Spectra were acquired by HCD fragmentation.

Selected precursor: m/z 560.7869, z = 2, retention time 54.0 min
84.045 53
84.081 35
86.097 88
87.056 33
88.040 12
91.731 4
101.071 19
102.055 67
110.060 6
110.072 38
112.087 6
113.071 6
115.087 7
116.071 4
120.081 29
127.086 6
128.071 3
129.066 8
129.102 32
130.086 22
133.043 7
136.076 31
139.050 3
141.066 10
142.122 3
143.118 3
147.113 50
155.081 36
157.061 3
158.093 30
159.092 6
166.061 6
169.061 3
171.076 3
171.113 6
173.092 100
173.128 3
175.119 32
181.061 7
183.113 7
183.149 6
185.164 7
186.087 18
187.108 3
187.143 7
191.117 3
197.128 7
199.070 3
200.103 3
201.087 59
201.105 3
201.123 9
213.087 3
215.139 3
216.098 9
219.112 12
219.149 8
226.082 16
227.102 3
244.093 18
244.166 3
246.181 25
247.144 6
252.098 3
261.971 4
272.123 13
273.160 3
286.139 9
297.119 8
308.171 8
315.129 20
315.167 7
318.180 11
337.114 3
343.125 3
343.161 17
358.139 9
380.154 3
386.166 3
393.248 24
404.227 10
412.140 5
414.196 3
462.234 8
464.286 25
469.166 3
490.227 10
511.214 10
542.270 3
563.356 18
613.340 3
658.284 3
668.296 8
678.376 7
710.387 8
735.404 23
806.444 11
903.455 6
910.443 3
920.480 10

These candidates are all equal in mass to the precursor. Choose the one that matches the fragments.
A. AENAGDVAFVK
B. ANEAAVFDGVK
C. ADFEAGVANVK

A
Per candidate, the matched b and y ions number 12 for A, 7 for B and 2 for C.

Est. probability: 0.99
Fragment matches: 147.113 = y1, 246.181 = y2, 393.248 = y3, 464.286 = y4, 563.356 = y5, 678.376 = y6, 735.404 = y7, 806.444 = y8, 920.480 = y9, 201.087 = b2, 315.129 = b3, 386.166 = b4, 129.102 = y1-H2O, 130.086 = y1-NH3, 903.455 = y9-NH3, 297.119 = b3-H2O, 173.092 = a2, 244.093 = AGD internal, 272.123 = GDV internal, 286.139 = DVA internal, 318.180 = VAF internal, 343.161 = AGDV internal, 84.045 = imm. E-H2O, 84.081 = imm. K-NH3, 87.056 = imm. N, 88.040 = imm. D, 102.055 = imm. E, 120.081 = imm. F